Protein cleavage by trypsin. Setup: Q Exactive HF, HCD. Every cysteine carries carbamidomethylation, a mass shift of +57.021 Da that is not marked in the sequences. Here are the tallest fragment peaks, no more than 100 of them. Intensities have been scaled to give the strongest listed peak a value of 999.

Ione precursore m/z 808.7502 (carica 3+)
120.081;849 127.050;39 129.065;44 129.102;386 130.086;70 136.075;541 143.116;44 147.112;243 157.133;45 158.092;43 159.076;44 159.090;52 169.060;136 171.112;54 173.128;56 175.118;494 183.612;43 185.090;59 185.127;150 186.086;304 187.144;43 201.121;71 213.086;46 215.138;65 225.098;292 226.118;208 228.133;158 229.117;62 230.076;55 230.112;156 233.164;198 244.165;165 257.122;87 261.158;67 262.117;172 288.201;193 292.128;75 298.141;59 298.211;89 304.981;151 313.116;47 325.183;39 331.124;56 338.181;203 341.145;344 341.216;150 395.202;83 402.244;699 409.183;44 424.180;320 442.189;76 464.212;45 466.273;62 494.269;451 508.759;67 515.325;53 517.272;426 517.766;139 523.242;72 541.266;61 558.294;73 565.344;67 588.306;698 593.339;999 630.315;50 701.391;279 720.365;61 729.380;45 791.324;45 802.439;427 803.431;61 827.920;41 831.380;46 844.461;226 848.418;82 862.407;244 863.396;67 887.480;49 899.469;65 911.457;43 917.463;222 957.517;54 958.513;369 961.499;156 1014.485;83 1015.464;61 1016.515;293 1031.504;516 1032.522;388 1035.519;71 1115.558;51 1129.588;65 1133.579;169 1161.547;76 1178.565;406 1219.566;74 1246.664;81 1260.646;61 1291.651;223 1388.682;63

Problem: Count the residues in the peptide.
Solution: The peptide is 22 residues long.

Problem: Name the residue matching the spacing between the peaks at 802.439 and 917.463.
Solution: The step is 115.024; aspartate (D) has residue mass 115.027 and matches it.

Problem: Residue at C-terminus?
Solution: Arginine, written R.

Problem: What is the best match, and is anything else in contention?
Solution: {"SHIGVVPQDTVLFNDTIAN(deam)NIR": "90%", "SHIGVVPQDTVLFNDTIANN(deam)IR": "5%"}
Positional isomers that this scan does not fully resolve.

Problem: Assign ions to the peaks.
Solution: b6 (593.339), Imm-F (120.081), y3 (402.244), y5 (588.306), y9 (1031.504), y1 (175.118), b5 (494.269), y7 (802.439), y4 (517.272), y10 (1178.565), PQD internal (341.145), b10-H2O (1016.515), b2 (225.098), y6 (701.391), y11 (1291.651), y8 (917.463), PQ internal (226.118), b3 (338.181), LF-CO internal (233.164), y2 (288.201), FN internal (262.117), b11 (1133.579), NI internal (228.133), IA internal (185.127), b10^2 (517.766), y9-NH3 (1014.485), b4 (395.202), b12 (1246.664), y10-NH3 (1161.547), PQDT internal (442.189), b11-H2O^2 (558.294), TV internal (201.121), y19-NH3^2 (1035.519), a6 (565.344), LF internal (261.158), b10-H2O^2 (508.759), TI internal (215.138), a5 (466.273), NDT internal (331.124), TV-CO internal (173.128), ND internal (230.076), IG internal (171.112), IA-CO internal (157.133), IG-CO internal (143.116), y1-NH3 (158.092), TI-CO internal (187.144), VPQ internal (325.183)

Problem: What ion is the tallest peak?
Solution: The peak at m/z 593.339 belongs to b6, i.e. the first 6 residues (SHIGVV), charge 1+.

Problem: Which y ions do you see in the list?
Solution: y1, y2, y3, y4, y5, y6, y7, y8, y9, y10 and y11.